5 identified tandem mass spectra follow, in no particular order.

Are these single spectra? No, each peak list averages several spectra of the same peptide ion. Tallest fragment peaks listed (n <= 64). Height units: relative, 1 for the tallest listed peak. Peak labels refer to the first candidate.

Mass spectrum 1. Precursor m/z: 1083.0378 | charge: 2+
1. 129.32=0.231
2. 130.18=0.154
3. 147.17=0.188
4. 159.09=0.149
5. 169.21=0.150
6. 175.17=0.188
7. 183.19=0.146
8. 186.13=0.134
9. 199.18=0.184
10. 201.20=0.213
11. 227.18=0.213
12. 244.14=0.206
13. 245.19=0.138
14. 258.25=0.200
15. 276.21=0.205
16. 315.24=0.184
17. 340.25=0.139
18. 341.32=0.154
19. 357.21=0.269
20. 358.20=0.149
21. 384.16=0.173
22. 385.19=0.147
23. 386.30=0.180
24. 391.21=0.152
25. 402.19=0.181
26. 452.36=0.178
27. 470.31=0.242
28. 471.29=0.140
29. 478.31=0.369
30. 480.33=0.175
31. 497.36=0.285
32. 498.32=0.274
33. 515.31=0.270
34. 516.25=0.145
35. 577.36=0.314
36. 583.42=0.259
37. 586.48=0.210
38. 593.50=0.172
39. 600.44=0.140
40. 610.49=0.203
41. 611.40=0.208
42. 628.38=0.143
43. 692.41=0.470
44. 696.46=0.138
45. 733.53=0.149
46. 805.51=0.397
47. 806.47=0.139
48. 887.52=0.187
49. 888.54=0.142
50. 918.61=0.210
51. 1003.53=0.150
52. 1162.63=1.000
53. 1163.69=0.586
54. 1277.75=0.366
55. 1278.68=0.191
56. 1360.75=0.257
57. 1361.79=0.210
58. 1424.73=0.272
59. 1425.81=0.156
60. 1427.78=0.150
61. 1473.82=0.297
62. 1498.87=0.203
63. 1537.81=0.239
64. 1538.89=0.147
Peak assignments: {"147.17": "y1", "276.21": "y2", "391.21": "y3", "478.31": "y4", "577.36": "y5", "692.41": "y6", "805.51": "y7", "918.61": "y8", "1162.63": "y10", "1277.75": "y11", "1424.73": "y12", "1537.81": "y13", "201.20": "b2", "386.30": "b4", "515.31": "b5", "628.38": "b6", "888.54": "b8", "1003.53": "b9", "1360.75": "b12", "1473.82": "b13", "258.25": "y2-H2O", "183.19": "b2-H2O", "497.36": "b5-H2O", "610.49": "b6-H2O", "611.40": "b6-NH3", "244.14": "a3", "600.44": "a6", "806.47": "y7 M+1", "1163.69": "y10 M+1", "1278.68": "y11 M+1", "1361.79": "b12 M+1", "1425.81": "y12 M+1", "1538.89": "y13 M+1"}
Peptide: LSANELLM[Oxidation]DPFLLDVSDEK
Confidence: firm
Mods: oxidation on M8

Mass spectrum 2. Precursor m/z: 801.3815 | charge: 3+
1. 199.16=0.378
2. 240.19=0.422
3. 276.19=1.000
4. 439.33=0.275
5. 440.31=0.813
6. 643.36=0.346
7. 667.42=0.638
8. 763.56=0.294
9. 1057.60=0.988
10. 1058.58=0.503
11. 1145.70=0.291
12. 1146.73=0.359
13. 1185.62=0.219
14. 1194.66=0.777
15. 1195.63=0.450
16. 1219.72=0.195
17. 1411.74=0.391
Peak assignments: {"276.19": "y2", "667.42": "y5", "1057.60": "y8", "1194.66": "y9", "440.31": "b4", "1058.58": "y8 M+1", "1195.63": "y9 M+1"}
Peptide: PLDNPELENWHNYLDYIEK
Confidence: good
Mods: none

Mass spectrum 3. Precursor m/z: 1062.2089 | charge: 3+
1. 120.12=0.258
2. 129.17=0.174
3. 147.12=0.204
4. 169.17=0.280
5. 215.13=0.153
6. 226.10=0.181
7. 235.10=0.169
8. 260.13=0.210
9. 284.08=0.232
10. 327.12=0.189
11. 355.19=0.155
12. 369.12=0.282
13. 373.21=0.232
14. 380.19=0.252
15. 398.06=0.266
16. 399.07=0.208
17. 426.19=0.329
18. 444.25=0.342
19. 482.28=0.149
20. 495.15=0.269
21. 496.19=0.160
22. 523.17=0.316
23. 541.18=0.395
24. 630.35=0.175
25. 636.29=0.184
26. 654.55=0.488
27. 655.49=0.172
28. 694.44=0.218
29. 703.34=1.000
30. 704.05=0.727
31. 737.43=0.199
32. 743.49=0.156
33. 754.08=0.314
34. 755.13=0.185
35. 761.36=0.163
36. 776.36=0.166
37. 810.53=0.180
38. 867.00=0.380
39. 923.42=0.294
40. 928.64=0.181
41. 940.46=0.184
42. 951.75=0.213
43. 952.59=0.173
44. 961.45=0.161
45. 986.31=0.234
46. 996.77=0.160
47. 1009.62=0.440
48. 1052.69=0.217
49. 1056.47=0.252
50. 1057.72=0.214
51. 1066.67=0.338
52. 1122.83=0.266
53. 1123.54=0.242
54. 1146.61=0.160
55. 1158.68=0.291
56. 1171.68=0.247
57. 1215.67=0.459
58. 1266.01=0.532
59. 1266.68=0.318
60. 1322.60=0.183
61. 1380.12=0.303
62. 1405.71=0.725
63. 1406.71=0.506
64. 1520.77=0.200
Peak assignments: {"147.12": "y1", "260.13": "y2", "373.21": "y3", "444.25": "y4", "630.35": "y6", "743.49": "y7", "928.64": "y9", "1171.68": "y11", "1405.71": "y13", "703.34": "y13²⁺", "1520.77": "y14", "810.53": "y15²⁺", "867.00": "y16²⁺", "1009.62": "y19²⁺", "1066.67": "y20²⁺", "1123.54": "y21²⁺", "1158.68": "y22²⁺", "1215.67": "y23²⁺", "1266.01": "y24²⁺", "1380.12": "y26²⁺", "327.12": "b4", "426.19": "b5", "541.18": "b6", "940.46": "b10", "129.17": "y1-H2O", "355.19": "y3-H2O", "1057.72": "y20-H2O²⁺", "523.17": "b6-H2O", "636.29": "b7-H2O", "923.42": "b10-NH3 or y17²⁺", "1322.60": "b14-NH3 or y25²⁺"}
Peptide: N[Deamidated]GGPVDITNALNN[Deamidated]GLLVDPHDQNAIADALLK
Confidence: good
Mods: deamidation on N1 and deamidation on N13
Source protein: Sucrose-phosphate synthase (SPS, P31927)

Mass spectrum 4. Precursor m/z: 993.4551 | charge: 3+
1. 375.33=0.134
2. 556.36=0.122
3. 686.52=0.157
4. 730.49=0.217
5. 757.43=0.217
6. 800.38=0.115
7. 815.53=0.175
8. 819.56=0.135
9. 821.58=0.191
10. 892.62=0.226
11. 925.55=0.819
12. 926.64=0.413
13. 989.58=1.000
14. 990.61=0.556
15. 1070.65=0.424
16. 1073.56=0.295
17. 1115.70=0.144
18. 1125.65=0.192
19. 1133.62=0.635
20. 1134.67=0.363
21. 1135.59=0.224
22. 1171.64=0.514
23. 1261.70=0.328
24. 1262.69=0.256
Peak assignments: {"375.33": "y3", "821.58": "y7", "892.62": "y8", "989.58": "y9", "1133.62": "y11", "1261.70": "y13", "1171.64": "b10", "1115.70": "y11-H2O", "925.55": "b8-H2O", "1070.65": "b22-H2O²⁺", "926.64": "b8-H2O M+1", "990.61": "y9 M+1", "1134.67": "y11 M+1", "1262.69": "y13 M+1"}
Peptide: MVALFDHEEVGSDSAQ[Deamidated]GAGSPAM[Oxidation]LDALSR
Confidence: good
Mods: deamidation on Q16 and oxidation on M23

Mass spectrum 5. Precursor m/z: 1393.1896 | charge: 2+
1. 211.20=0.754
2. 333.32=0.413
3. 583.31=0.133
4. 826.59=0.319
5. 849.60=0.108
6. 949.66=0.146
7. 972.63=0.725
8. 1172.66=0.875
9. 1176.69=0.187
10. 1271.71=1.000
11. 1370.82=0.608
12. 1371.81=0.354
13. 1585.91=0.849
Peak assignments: {"333.32": "y3", "972.63": "y8", "1172.66": "y10", "1271.71": "y11", "1370.82": "y12", "1585.91": "y14", "211.20": "b2", "949.66": "b9-NH3", "1371.81": "y12 M+1"}
Peptide: PLIDPEGPFSFSQVVEAFSYLETGR
Confidence: good
Mods: none

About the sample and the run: The material is from Zea mays. Method used for fragmentation: HCD. Fragment tolerance: 0.5 m/z.